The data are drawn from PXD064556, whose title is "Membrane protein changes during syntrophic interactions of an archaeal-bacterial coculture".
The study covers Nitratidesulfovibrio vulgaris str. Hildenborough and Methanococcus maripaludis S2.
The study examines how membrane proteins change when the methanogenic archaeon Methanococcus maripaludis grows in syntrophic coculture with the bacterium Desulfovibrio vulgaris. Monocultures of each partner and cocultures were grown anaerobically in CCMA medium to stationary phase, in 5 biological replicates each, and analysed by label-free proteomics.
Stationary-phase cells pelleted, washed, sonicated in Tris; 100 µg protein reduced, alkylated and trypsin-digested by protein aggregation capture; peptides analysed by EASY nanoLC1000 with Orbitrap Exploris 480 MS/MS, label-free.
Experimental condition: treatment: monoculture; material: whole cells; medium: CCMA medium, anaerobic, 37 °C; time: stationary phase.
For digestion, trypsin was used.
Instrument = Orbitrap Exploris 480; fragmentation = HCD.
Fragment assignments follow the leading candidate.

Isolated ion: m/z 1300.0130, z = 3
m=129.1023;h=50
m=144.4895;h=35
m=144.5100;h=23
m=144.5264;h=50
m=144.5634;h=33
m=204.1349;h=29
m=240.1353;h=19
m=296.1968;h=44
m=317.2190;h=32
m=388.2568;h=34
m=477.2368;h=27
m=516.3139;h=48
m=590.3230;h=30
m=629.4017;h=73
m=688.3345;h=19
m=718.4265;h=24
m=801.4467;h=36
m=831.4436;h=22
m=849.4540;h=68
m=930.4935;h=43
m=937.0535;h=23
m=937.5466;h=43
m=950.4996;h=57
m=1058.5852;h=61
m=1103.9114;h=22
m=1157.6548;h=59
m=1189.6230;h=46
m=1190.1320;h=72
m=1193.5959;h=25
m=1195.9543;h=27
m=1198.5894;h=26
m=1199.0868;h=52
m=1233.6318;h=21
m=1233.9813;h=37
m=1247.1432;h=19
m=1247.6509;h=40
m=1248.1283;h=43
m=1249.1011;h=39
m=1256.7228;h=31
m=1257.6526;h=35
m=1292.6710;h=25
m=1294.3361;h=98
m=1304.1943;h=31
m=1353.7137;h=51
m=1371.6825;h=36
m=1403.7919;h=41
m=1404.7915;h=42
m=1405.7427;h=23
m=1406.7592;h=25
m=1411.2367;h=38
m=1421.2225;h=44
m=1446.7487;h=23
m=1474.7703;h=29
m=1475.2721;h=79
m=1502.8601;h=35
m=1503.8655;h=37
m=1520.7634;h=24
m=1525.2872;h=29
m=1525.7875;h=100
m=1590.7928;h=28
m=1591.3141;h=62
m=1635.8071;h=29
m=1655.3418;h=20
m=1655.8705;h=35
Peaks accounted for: 204.13 = y_2, 317.22 = y_3, 388.26 = y_4, 516.31 = y_6, 629.40 = y_7, 801.45 = y_9, 930.49 = y_10, 1058.59 = y_11, 1157.65 = y_12, 1256.72 = y_13, 1403.79 = y_14, 1502.86 = y_15, 937.05 = y_18++, 1189.62 = y_23++, 1247.14 = y_24++, 1474.77 = y_29++, 1525.29 = y_30++, 1590.79 = y_31++, 590.32 = b_5, 718.43 = b_6, 849.45 = b_7, 950.50 = b_8, 1193.60 = b_11, 1292.67 = b_12, 1405.74 = b_13, 1520.76 = b_14, 1198.59 = b_22++, 1248.13 = b_23++, 129.10 = y_1-H2O, 296.20 = b_3-H2O, 831.44 = b_7-H2O, 1294.34 = precursor-NH3+++, 477.24 = SLFE internal, 1190.13 = y_23++ isotope, 1199.09 = b_22++ isotope, 1247.65 = y_24++ isotope, 1404.79 = y_14 isotope, 1475.27 = y_29++ isotope, 1503.87 = y_15 isotope, 1525.79 = y_30++ isotope
Ranked matches:
* ISLFEKMTGADVIDSTSDDEKIVFVVKEGDIGAAIGK | 0.99
Elemental formula: C172H281N41O59S
Error: +5.2 ppm
Intensity explained: 68%
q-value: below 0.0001
Protein: Probable transcription termination protein NusA (nusA, Q6LXI5)
Position in protein: 13-49
Precursor neutral mass: 3897.017 Da
Residues whose order the peaks leave open: I1-E5, G9-D11, S15-D19, E20-I22, G29-D30, G32-A33, G36-K37